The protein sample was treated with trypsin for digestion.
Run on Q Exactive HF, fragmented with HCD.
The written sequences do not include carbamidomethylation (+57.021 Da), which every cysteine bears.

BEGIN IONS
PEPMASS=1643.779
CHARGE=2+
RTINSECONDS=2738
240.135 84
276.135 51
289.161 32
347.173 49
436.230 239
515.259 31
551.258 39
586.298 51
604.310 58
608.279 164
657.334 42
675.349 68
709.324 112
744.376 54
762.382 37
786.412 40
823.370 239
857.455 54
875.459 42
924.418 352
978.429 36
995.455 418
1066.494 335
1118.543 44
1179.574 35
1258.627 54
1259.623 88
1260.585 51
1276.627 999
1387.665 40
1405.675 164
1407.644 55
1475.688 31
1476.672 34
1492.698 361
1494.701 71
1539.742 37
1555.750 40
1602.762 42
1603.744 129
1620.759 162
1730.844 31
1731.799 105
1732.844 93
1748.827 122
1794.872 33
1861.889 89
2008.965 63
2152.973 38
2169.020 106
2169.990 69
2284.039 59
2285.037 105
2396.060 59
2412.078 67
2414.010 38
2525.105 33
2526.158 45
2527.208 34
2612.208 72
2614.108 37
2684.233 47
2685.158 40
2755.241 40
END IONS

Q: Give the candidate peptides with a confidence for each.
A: GSLFQAASLQDCFLQQSEPLAATNTGDFNR [high]

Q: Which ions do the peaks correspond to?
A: 289.161 = y2, 436.230 = y3, 551.258 = y4, 608.279 = y5, 709.324 = y6, 823.370 = y7, 924.418 = y8, 995.455 = y9, 1066.494 = y10, 1179.574 = y11, 1276.627 = y12, 1405.675 = y13, 1492.698 = y14, 1620.759 = y15, 1748.827 = y16, 1861.889 = y17, 2008.965 = y18, 2169.020 = y19, 2284.039 = y20, 2412.078 = y21, 2612.208 = y23, 604.310 = b6, 675.349 = b7, 762.382 = b8, 875.459 = b9, 1118.543 = b11, 1794.872 = b16, 978.429 = y9-NH3, 1258.627 = y12-H2O, 1259.623 = y12-NH3, 1387.665 = y13-H2O, 1475.688 = y14-NH3, 1602.762 = y15-H2O, 1603.744 = y15-NH3, 1731.799 = y16-NH3, 240.135 = b3-H2O, 515.259 = b5-H2O, 586.298 = b6-H2O, 657.334 = b7-H2O, 744.376 = b8-H2O, 857.455 = b9-H2O, 1260.585 = b12-H2O, 1407.644 = b13-H2O, 276.135 = internal FQ, 347.173 = internal FQA, 2285.037 = y20 13C